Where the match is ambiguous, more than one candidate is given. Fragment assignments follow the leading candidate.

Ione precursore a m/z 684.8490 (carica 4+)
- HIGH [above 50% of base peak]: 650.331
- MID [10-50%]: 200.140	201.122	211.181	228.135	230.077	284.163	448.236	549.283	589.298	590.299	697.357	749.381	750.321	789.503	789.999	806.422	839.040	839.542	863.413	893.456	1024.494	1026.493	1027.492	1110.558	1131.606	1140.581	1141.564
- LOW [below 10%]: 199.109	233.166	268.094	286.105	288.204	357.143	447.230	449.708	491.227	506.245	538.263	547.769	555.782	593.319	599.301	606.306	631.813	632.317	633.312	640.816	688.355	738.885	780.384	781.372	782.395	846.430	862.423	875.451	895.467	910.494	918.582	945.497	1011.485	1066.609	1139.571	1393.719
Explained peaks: 288.204 (y2 +LR); 448.236 (y3 +C(cam)); 549.283 (y4 +T); 650.331 (y5 +T); 806.422 (y7 +GV); 893.456 (y8 +S); 447.230 (y8++); 1024.494 (y9 +M); 201.122 (b2 +LS); 632.317 (y5-H2O); 875.451 (y8-H2O); 284.163 (b3-H2O); 1393.719 (b13-H2O); 697.357 (b13-H2O++)
Proposed sequence: LSTPTYGDLNHLVSLTMSGVTTC(cam)LR (probable, 90%)
Modified residues: carbamidomethylation on C23 | Theoretical neutral mass: 2735.3622 Da | Precursor error: +1.7 ppm | Explained intensity: 36% | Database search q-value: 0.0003 | Neutral mass: 2735.367 Da

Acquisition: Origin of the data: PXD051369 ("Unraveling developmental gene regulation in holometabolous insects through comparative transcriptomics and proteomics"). The origin of the sample is Bombyx mori. Experimental condition: material: whole animal; time: pupa, day 3 post-pupation; stage: pupa. For digestion, trypsin was used. Mass spectrometer: Orbitrap Exploris 480. Fragmentation method: HCD.